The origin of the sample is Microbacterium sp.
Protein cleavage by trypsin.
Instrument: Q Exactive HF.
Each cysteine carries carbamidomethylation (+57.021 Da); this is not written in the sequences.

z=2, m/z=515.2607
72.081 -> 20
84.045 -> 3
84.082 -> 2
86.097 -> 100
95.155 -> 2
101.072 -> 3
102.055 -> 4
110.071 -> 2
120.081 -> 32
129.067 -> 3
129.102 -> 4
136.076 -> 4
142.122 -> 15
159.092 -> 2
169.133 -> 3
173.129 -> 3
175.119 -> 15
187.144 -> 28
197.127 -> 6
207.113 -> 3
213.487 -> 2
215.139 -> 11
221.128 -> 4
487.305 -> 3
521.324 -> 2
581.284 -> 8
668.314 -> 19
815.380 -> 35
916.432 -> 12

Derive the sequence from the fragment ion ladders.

Precursor m/z 515.2607, charge 2+, neutral mass 1028.507 Da.

The y ladder begins at 19.018 (water plus a proton) and is read from the C-terminus:
y1 175.119: +156.101 = R
y 581.284: +406.165 = an unread stretch
y 668.314: +87.030 = S
y 815.380: +147.066 = F
y 916.432: +101.052 = T
Subtracting the last y ion from MH+: 113.08 = L/I

Result: LTFS[406.165 Da]R, incomplete where a mass is shown. Read L as L or I.

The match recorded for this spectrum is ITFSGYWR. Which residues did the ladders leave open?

The gap of 406.165 is GYW, calculated 406.164.
Peptide mass: 1028.508 Da (calculated).

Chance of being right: 99%
Ion assignments: Imm-L/I 86.097, y6 815.380, Imm-F 120.081, a2 187.144, y5 668.314, y1 175.119, y7 916.432, b2 215.139, y4 581.284, b2-H2O 197.127, Imm-Y 136.076, Imm-W 159.092